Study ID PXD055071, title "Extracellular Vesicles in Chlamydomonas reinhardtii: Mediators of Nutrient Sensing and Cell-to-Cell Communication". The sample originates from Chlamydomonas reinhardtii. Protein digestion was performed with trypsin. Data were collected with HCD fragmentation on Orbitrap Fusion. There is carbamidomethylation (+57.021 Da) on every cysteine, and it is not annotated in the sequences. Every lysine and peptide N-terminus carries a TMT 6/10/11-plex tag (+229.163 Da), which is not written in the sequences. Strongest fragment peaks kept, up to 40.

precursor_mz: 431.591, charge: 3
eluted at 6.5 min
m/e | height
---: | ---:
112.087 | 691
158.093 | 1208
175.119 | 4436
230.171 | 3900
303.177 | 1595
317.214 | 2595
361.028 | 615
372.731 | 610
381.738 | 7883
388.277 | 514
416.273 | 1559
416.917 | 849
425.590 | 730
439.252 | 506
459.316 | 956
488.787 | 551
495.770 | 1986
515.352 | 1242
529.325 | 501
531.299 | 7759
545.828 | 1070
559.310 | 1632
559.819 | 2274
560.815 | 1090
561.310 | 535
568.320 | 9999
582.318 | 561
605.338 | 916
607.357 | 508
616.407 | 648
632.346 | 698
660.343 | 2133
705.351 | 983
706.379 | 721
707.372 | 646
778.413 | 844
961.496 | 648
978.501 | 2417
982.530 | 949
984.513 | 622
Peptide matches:
#1 SVDETKR: near certain
Elemental formula: C49[13C]8H99N13[15N]2O18; Matched intensity: 58%; Neutral mass: 1291.751 Da
Matched peaks:
R-NH3 immonium 112.087
y1-NH3 158.093
y1 175.119
whole tag 230.171
y3++ 317.214
y4-H2O++ 372.731
y4++ 381.738
a2 388.277
b2 416.273
precursor-H2O+++ 425.590
y5++ 439.252
internal TK 459.316
y6++ 488.787
y2-NH3 515.352
b3 531.299
b6++ 559.819
y3-NH3 616.407
a4 632.346
b4 660.343